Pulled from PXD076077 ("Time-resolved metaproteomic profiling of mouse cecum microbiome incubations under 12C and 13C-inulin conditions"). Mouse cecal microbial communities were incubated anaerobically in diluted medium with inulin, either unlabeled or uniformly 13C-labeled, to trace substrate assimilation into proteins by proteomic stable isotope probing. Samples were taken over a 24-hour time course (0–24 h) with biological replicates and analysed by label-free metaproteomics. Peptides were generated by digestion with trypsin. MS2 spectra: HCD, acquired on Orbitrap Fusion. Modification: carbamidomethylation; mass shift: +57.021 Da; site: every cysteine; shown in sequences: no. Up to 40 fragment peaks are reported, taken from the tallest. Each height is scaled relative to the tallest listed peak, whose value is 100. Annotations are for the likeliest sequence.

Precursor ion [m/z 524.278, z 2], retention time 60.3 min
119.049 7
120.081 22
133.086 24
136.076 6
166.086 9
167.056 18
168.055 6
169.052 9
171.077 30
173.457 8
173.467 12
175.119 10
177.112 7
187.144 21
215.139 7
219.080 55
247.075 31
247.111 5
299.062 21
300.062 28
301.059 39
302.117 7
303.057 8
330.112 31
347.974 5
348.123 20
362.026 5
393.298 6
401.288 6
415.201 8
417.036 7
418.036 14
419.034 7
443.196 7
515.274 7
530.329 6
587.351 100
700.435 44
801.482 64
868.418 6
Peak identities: y1 +R = 175.119; y3 +IL = 401.288; y4 +E = 530.329; y5 +G = 587.351; y6 +I = 700.435; y7 +T = 801.482; b2 +DM = 247.075; b3 +T = 348.123; b3-H2O = 330.112; b4-H2O = 443.196; a2 = 219.080; p-H2O 2+ = 515.274; TI-CO internal = 187.144; TI internal = 215.139
Match: DMTIGEILR - very high
Modifications: none | Monoisotopic mass: 1046.5430 Da